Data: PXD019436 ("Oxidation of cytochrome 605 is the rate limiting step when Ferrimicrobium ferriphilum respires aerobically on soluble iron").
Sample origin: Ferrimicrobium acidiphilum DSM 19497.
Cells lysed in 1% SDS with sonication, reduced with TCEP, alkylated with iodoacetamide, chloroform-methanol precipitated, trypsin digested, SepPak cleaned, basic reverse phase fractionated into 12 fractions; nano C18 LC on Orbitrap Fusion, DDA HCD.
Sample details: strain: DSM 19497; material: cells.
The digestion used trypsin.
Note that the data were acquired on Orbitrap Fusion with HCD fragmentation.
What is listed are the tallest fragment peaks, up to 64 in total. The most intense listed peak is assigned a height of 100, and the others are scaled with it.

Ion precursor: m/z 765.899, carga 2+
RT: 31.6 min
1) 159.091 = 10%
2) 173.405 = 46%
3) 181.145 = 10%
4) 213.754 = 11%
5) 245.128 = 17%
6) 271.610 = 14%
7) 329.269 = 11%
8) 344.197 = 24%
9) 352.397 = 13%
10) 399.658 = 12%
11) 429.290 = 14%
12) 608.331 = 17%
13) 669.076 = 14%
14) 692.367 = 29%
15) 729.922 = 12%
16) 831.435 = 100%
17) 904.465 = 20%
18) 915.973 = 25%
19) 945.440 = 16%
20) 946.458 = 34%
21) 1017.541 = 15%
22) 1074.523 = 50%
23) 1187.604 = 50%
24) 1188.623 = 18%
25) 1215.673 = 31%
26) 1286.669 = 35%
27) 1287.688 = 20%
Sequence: FPVIQDPSGTNSLR
ID confidence: good, 90%
Could also be: none in contention
Modifications: none
Chemical formula: C67H107N19O22
Bonds covered: 6 of 13
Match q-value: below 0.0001
From protein: Thiol:disulfide interchange protein CycY (cycY, A0A0D8FTV3)
Protein positions: 129-142
Peaks accounted for: 831.435: y8; 946.458: y9; 1074.523: y10; 1187.604: y11; 1286.669: y12; 692.367: y13++; 245.128: b2; 344.197: b3